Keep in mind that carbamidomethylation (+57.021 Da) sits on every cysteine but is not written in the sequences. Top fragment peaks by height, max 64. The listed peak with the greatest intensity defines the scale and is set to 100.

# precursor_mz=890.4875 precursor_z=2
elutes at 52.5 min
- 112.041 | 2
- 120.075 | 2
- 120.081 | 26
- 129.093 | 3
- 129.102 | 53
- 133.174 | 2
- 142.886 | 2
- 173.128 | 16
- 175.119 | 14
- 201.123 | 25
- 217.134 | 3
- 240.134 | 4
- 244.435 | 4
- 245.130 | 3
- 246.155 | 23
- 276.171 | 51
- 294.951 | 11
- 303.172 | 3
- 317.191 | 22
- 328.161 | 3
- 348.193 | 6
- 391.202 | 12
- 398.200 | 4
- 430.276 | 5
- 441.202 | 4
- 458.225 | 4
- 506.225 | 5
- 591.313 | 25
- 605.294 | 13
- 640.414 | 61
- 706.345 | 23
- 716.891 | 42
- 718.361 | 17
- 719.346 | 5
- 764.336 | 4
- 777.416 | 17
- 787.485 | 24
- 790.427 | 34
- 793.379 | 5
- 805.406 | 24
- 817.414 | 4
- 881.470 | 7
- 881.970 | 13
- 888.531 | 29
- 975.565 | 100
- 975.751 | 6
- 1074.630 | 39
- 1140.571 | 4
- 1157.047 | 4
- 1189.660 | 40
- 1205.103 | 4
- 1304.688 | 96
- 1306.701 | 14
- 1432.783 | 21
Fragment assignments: 175.119 = y1 +R; 246.155 = y2 +A; 317.191 = y3 +A; 430.276 = y4 +I; 640.414 = y6 +PL; 787.485 = y7 +F; 888.531 = y8 +T; 975.565 = y9 +S; 1074.630 = y10 +V; 1189.660 = y11 +D; 1304.688 = y12 +D; 1432.783 = y13 +K; 716.891 = y13²⁺; 790.427 = y14²⁺ +F; 201.123 = b2 +SL; 348.193 = b3 +F; 591.313 = b5 +KD; 706.345 = b6 +D; 805.406 = b7 +V; 1140.571 = b10 +STF; 173.128 = a2; 777.416 = a7; 881.470 = parent-H2O²⁺; 881.970 = parent-NH3²⁺; 217.134 = int. FP-CO; 245.130 = int. FP; 276.171 = int. FK; 458.225 = int. KDDV; 506.225 = int. FKDD; 120.081 = F immonium
Likeliest peptide: SLFKDDVSTFPLIAAR
Chance of being right: 99%
Alternative assignments: none in contention
Modified residues: none; Molecular formula: C82H130N20O24; Bonds covered: 13 of 15; Precursor neutral mass: 1778.960 Da

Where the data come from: The sample originates from Homo sapiens. These are HCD spectra.